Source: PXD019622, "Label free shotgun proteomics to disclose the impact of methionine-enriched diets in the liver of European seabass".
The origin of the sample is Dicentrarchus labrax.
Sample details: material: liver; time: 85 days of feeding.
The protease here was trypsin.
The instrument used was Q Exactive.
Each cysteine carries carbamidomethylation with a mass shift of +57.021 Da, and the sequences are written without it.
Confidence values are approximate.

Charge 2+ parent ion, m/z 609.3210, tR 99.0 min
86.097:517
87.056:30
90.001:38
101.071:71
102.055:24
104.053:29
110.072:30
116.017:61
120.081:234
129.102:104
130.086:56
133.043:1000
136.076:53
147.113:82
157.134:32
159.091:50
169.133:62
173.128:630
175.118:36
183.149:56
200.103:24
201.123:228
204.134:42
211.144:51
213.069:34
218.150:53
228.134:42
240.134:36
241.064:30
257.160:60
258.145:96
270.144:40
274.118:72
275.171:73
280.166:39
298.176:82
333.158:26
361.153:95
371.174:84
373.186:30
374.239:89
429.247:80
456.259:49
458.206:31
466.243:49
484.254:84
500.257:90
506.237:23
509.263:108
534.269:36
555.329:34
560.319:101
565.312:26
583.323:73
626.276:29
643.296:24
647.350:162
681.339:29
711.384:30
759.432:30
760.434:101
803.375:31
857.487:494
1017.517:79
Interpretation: SLCPLSWVQK, probability 99%
Modified residues: only the fixed ones; Molecular formula: C55H88N14O15S; Monoisotopic mass: 1216.6274 Da; Share of listed intensity explained: 80%; Bonds covered: 8 of 9; Source protein: Cytochrome c oxidase subunit (CX6B1, E6ZGT4); Location: 63-72; Species: Dicentrarchus labrax; Measured neutral mass: 1216.627 Da
Peaks accounted for:
86.097:517 (immonium L/I)
87.056:30 (n/a)
90.001:38 (n/a)
101.071:71 (immonium Q)
102.055:24 (n/a)
104.053:29 (n/a)
110.072:30 (n/a)
116.017:61 (n/a)
120.081:234 (n/a)
129.102:104 (y(1)-H2O)
130.086:56 (y(1)-NH3)
133.043:1000 (immonium C(cam))
136.076:53 (n/a)
147.113:82 (y(1))
157.134:32 (n/a)
159.091:50 (immonium W)
169.133:62 (n/a)
173.128:630 (a(2))
175.118:36 (n/a)
183.149:56 (internal PL-CO)
200.103:24 (n/a)
201.123:228 (b(2))
204.134:42 (n/a)
211.144:51 (internal PL)
213.069:34 (n/a)
218.150:53 (n/a)
228.134:42 (internal VQ)
240.134:36 (n/a)
241.064:30 (n/a)
257.160:60 (y(2)-H2O)
258.145:96 (y(2)-NH3)
270.144:40 (n/a)
274.118:72 (internal SW)
275.171:73 (y(2))
280.166:39 (internal PLS-H2O)
298.176:82 (internal PLS)
333.158:26 (a(3))
361.153:95 (b(3))
371.174:84 (internal LCP)
373.186:30 (internal SWV)
374.239:89 (y(3))
429.247:80 (y(7)²⁺)
456.259:49 (n/a)
458.206:31 (b(4))
466.243:49 (n/a)
484.254:84 (internal PLSW)
500.257:90 (y(8)-H2O²⁺)
506.237:23 (n/a)
509.263:108 (y(8)²⁺)
534.269:36 (n/a)
555.329:34 (n/a)
560.319:101 (y(4))
565.312:26 (n/a)
583.323:73 (internal PLSWV)
626.276:29 (n/a)
643.296:24 (n/a)
647.350:162 (y(5))
681.339:29 (n/a)
711.384:30 (internal PLSWVQ)
759.432:30 (n/a)
760.434:101 (y(6))
803.375:31 (n/a)
857.487:494 (y(7))
1017.517:79 (y(8))